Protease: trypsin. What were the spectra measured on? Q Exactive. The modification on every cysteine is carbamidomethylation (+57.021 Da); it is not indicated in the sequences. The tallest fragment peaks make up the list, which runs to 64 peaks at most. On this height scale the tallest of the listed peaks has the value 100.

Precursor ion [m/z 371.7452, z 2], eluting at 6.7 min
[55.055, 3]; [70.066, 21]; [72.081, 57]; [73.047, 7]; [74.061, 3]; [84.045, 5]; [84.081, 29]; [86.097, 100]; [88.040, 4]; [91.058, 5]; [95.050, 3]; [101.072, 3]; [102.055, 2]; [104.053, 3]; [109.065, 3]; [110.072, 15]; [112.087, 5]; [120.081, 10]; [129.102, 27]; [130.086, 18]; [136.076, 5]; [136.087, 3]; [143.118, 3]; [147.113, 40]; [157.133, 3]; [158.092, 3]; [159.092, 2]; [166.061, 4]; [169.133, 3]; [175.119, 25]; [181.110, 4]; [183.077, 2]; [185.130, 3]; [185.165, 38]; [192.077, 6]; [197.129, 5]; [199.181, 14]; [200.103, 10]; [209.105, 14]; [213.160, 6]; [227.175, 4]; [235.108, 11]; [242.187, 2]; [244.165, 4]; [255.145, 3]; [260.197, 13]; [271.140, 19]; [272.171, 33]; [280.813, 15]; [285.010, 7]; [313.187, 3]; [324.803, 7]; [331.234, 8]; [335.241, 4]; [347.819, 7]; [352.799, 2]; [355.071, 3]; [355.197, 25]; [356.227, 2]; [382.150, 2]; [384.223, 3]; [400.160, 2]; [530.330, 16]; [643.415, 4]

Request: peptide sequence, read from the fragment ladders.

The precursor's neutral mass is 741.476 Da, given m/z 371.7452 and charge 2+.

y ions in order from the C-terminus, measured from water plus a proton (19.018):
y1 147.113: +128.095 = K
y2 260.197: +113.084 = L/I
y3 331.234: +71.037 = A
y5 530.330: +199.096 = perhaps A + Q (order unknown)
y6 643.415: +113.085 = L/I
Last y ion to whole peptide (MH+): 99.07 = V

So far the sequence reads VL[199.096 Da]ALK, with masses in place of the unread parts. L stands for leucine or isoleucine, which have the same mass.

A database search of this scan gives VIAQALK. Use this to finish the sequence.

AQ weighs 199.096, for the gap of 199.096.
Its calculated mass is 741.475 Da, and the precursor gives 741.476.

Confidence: 98%
Fragment annotation: 147.113 [y1], 260.197 [y2], 331.234 [y3], 530.330 [y5], 643.415 [y6], 213.160 [b2], 129.102 [y1-H2O], 130.086 [y1-NH3], 242.187 [y2-H2O], 185.165 [a2], 157.133 [internal IA-CO], 185.130 [internal IA], 200.103 [internal AQ], 271.140 [internal AQA], 313.187 [internal IAQ], 384.223 [internal IAQA], 72.081 [Imm-V], 84.045 [Imm-Q-NH3], 84.081 [Imm-K-NH3], 86.097 [Imm-L/I], 101.072 [Imm-Q]